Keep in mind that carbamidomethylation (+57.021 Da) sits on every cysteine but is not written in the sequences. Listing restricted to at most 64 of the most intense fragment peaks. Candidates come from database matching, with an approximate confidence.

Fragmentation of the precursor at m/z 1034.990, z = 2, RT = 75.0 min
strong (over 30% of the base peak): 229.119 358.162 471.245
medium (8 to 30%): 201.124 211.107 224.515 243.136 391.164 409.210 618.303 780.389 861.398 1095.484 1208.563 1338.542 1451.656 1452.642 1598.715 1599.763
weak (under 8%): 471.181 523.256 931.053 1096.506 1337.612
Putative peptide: [+27.9949]-SLELFNEIAEDKENFDK (0.90)
Mods: formylation on the N-terminus
Theoretical neutral mass: 2067.9637 Da
Taxon: Sordaria macrospora
Order not shown by the fragments: S1-L2, A9-D11, K12-E13, F15-K17
Fragment annotation: 201.124 a2, 211.107 b2-H2O, 229.119 b2, 243.136 internal LE, 358.162 b3, 391.164 internal FNE, 409.210 y3, 471.245 b4, 523.256 y4, 618.303 b5, 780.389 y6, 861.398 b7, 1095.484 y9, 1208.563 y10, 1337.612 y11, 1451.656 y12, 1598.715 y13

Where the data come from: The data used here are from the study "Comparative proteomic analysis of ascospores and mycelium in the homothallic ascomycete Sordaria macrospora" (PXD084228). The origin of the sample is Sordaria macrospora. The sample: genotype: wild type; medium: SWG medium. The proteins had been digested by trypsin. Measured on Q Exactive HF (HCD).